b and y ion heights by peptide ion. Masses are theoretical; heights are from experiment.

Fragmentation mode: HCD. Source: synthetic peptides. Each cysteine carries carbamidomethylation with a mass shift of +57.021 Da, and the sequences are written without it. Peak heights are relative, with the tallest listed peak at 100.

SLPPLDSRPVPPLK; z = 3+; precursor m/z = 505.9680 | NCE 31
147.113 9.00 <y1>
201.123 11.00 <b2>
357.250 2.00 <y3>
447.282 26.00 <y8 2+>
454.302 12.00 <y4>
504.795 2.00 <y9 2+>
561.338 6.00 <y10 2+>
609.864 62.99 <y11 2+>
650.424 2.00 <y6>
658.390 100.00 <y12 2+>
893.557 4.00 <y8>
1008.584 2.00 <y9>
1121.668 2.00 <y10>
1218.720 3.00 <y11>

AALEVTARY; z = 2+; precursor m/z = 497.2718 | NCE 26
143.081 16.00 <b2>
182.081 10.00 <y1>
256.166 24.00 <b3>
305.171 1.00 <y5 2+>
338.182 4.00 <y2>
385.208 22.00 <b4>
406.735 4.00 <b8 2+>
409.219 15.00 <y3>
426.235 32.01 <y7 2+>
461.753 2.00 <y8 2+>
484.277 6.00 <b5>
510.267 64.99 <y4>
585.324 2.00 <b6>
609.336 100.00 <y5>
738.378 91.99 <y6>
812.462 6.00 <b8>
851.462 35.01 <y7>
922.499 4.00 <y8>

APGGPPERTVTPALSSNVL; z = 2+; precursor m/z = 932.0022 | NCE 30
169.097 20.00 <b2>
226.119 3.00 <b3>
231.170 12.00 <y2>
283.140 12.00 <b4>
345.213 5.00 <y3>
380.193 6.00 <b5>
519.277 6.00 <y5>
532.280 11.00 <b11 2+>
580.807 17.00 <b12 2+>
606.288 4.00 <b7>
616.325 62.01 <b13 2+>
632.361 7.00 <y6>
672.867 50.98 <b14 2+>
693.883 3.00 <y13 2+>
716.383 37.99 <b15 2+>
759.899 17.00 <b16 2+>
762.389 4.00 <b8>
790.936 9.00 <y15 2+>
800.451 34.01 <y8>
816.921 79.00 <b17 2+>
863.437 5.00 <b9>
866.455 71.00 <b18 2+>
896.484 6.00 <y18 2+>
901.499 10.00 <y9>
962.505 32.01 <b10>
1063.553 100.00 <b11>
1160.606 5.00 <b12>
1231.643 36.01 <b13>
1344.727 45.00 <b14>
1431.759 15.00 <b15>
1518.791 9.00 <b16>
1632.834 3.00 <b17>

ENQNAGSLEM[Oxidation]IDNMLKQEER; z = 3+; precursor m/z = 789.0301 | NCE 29
175.119 10.00 <y1>
244.093 11.00 <b2>
304.162 13.00 <y2>
345.182 2.00 <y5 2+>
372.151 6.00 <b3>
433.204 7.00 <y3>
467.245 2.00 <y7 2+>
486.194 3.00 <b4>
524.266 5.00 <y8 2+>
557.231 7.00 <b5>
561.263 18.99 <y4>
581.780 8.00 <y9 2+>
638.322 7.00 <y10 2+>
689.358 16.00 <y5>
711.839 17.00 <y11 2+>
776.361 26.00 <y12 2+>
802.442 12.00 <y6>
832.903 27.00 <y13 2+>
876.419 27.00 <y14 2+>
904.930 100.00 <y15 2+>
933.482 3.00 <y7>
940.448 43.99 <y16 2+>
997.470 37.99 <y17 2+>
1047.525 13.00 <y8>
1061.499 10.00 <y18 2+>
1162.552 13.00 <y9>
1275.636 6.00 <y10>
1422.672 2.00 <y11>
1551.714 2.00 <y12>

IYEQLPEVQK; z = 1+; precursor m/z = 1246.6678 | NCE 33
147.113 1.00 <y1>
275.171 8.00 <y2>
277.155 13.00 <b2>
374.240 12.00 <y3>
406.197 10.00 <b3>
503.282 2.00 <y4>
534.256 28.00 <b4>
600.335 100.00 <y5>
647.340 14.00 <b5>
713.419 13.00 <y6>
744.393 1.00 <b6>
841.478 3.00 <y7>
873.435 2.00 <b7>
970.520 3.00 <y8>
972.504 4.00 <b8>
1133.584 2.00 <y9>

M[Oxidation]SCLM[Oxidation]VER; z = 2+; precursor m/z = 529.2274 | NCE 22
175.119 37.01 <y1>
235.075 54.98 <b2>
304.162 50.98 <y2>
395.105 43.99 <b3>
403.230 56.98 <y3>
412.194 34.01 <y6 2+>
455.710 10.00 <y7 2+>
508.189 13.00 <b4>
550.265 79.98 <y4>
655.225 21.00 <b5>
663.349 77.00 <y5>
754.293 14.00 <b6>
823.380 100.00 <y6>
883.336 12.00 <b7>
910.412 49.00 <y7>

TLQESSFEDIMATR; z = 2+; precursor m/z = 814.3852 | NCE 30
175.119 15.00 <y1>
215.139 28.00 <b2>
276.167 9.00 <y2>
343.198 21.00 <b3>
347.204 23.00 <y3>
472.240 13.00 <b4>
478.244 34.01 <y4>
559.272 2.00 <b5>
591.328 30.00 <y5>
646.304 2.00 <b6>
706.355 32.01 <y6>
835.398 46.00 <y7>
982.466 43.99 <y8>
1069.498 62.01 <y9>
1156.530 100.00 <y10>
1285.573 75.98 <y11>
1413.631 26.00 <y12>

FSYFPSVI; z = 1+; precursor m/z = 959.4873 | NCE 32
132.102 3.09 <y1>
231.170 37.11 <y2>
235.108 20.62 <b2>
318.202 12.37 <y3>
398.171 32.98 <b3>
415.255 100.00 <y4>
545.239 6.19 <b4>
562.324 15.47 <y5>

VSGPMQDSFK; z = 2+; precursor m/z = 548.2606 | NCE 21
147.113 3.00 <y1>
187.108 34.01 <b2>
244.129 2.00 <b3>
294.181 2.00 <y2>
381.213 5.00 <y3>
426.700 28.00 <y7 2+>
455.210 100.00 <y8 2+>
496.240 6.00 <y4>
498.726 52.98 <y9 2+>
600.281 2.00 <b6>
624.299 6.00 <y5>
715.308 2.00 <b7>
755.339 5.00 <y6>
852.392 17.00 <y7>
909.413 66.02 <y8>
949.408 2.00 <b9>
996.445 35.01 <y9>

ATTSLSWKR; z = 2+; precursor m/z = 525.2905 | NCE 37
173.092 25.00 <b2>
175.119 33.01 <y1>
288.666 3.00 <y4 2+>
303.214 8.00 <y2>
345.208 9.00 <y5 2+>
361.172 1.00 <b4>
388.724 13.00 <y6 2+>
438.235 1.00 <b8 2+>
439.248 18.01 <y7 2+>
489.293 21.00 <y3>
489.772 9.00 <y8 2+>
576.325 100.00 <y4>
689.409 56.98 <y5>
776.441 95.02 <y6>
877.489 95.02 <y7>
978.537 8.00 <y8>

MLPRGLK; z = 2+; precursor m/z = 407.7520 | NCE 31
147.113 16.00 <y1>
245.132 7.00 <b2>
260.197 2.00 <y2>
285.690 15.00 <y5 2+>
317.218 1.00 <y3>
342.232 5.00 <y6 2+>
473.319 2.00 <y4>
570.372 100.00 <y5>
683.456 10.00 <y6>

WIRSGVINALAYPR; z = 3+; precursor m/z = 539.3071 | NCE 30
175.119 7.00 <y1>
272.172 13.00 <y2>
300.171 1.00 <b2>
310.182 3.00 <y5 2+>
350.200 3.00 <b6 2+>
406.742 2.00 <b7 2+>
435.235 29.00 <y3>
456.272 2.00 <b3>
463.764 14.00 <b8 2+>
499.283 13.00 <b9 2+>
506.272 100.00 <y4>
600.325 3.00 <b5>
619.356 43.99 <y5>
658.875 3.00 <y12 2+>
690.393 21.00 <y6>
699.394 36.01 <b6>
715.417 3.00 <y13 2+>
804.436 18.01 <y7>
812.478 20.00 <b7>
926.521 8.00 <b8>
997.558 15.00 <b9>